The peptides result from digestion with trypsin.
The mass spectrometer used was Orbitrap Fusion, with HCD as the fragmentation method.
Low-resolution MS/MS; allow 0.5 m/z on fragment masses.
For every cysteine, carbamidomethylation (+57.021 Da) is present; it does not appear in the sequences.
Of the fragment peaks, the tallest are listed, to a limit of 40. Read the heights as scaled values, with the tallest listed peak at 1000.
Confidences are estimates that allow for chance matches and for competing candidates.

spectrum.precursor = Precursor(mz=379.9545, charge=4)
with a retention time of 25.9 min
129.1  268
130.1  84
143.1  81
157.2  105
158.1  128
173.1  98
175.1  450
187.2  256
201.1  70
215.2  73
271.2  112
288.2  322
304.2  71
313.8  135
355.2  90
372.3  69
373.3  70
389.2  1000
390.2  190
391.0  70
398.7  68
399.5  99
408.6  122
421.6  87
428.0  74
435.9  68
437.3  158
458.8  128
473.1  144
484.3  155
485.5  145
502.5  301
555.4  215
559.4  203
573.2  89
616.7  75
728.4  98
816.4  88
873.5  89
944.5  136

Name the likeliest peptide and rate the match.
KKDEDEAGAALTLR [99%]

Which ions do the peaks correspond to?
175.1 -> y1; 288.2 -> y2; 389.2 -> y3; 502.5 -> y4; 129.1 -> b2^2; 373.3 -> b6^2; 816.4 -> b7; 408.6 -> b7^2; 873.5 -> b8; 437.3 -> b8^2; 944.5 -> b9; 473.1 -> b9^2; 157.2 -> y1-H2O; 158.1 -> y1-NH3; 271.2 -> y2-NH3; 555.4 -> y5-H2O; 355.2 -> b3-NH3; 728.4 -> b6-NH3; 484.3 -> b4-NH3 or y4-H2O; 573.2 -> y5 or y11^2; 390.2 -> y3 13C

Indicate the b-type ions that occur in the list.
b2, b6, b7, b8 and b9.

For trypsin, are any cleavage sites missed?
2 in total, after K1 and K2.